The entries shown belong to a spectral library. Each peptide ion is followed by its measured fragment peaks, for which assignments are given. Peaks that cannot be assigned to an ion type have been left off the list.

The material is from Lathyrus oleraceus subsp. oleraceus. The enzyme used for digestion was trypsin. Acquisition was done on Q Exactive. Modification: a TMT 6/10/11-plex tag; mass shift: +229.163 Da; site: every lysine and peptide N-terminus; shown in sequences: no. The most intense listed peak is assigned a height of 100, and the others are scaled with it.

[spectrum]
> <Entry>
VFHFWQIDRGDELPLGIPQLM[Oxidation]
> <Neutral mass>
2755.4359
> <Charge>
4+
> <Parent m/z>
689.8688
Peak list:
Mz:110.071, i:12, assignment:imm. H;
Mz:120.081, i:16, assignment:imm. F;
Mz:159.092, i:4, assignment:imm. W;
Mz:166.053, i:29, assignment:y1;
Mz:183.150, i:10, assignment:internal-LP-CO;
Mz:211.144, i:4, assignment:internal-LP;
Mz:215.139, i:7, assignment:y2-CH4SO;
Mz:226.119, i:36, assignment:internal-PQ;
Mz:230.170, i:32, assignment:intact tag;
Mz:268.165, i:11, assignment:internal-PLG;
Mz:279.137, i:19, assignment:y2;
Mz:285.135, i:3, assignment:internal-FH;
Mz:301.243, i:9, assignment:a1;
Mz:329.238, i:17, assignment:b1;
Mz:339.202, i:7, assignment:internal-IPQ;
Mz:380.720, i:2, assignment:b4 2+;
Mz:476.308, i:15, assignment:b2;
Mz:504.249, i:5, assignment:y4;
Mz:537.792, i:2, assignment:b6 2+;
Mz:544.285, i:3, assignment:b11 3+;
Mz:585.370, i:4, assignment:a3;
Mz:613.367, i:25, assignment:b3;
Mz:760.435, i:7, assignment:b4;
Mz:807.415, i:2, assignment:b11-NH3 2+;
Mz:936.982, i:3, assignment:b13 2+;
Mz:1042.046, i:2, assignment:b15 2+;
Mz:1630.834, i:42, assignment:b11;
Mz:1731.891, i:23, assignment:a12;
Mz:1759.875, i:100, assignment:b12;
Mz:1844.958, i:13, assignment:a13;
Mz:1872.956, i:35, assignment:b13;
Mz:1970.009, i:8, assignment:b14;
Mz:2140.106, i:11, assignment:b16
Conf.: 99%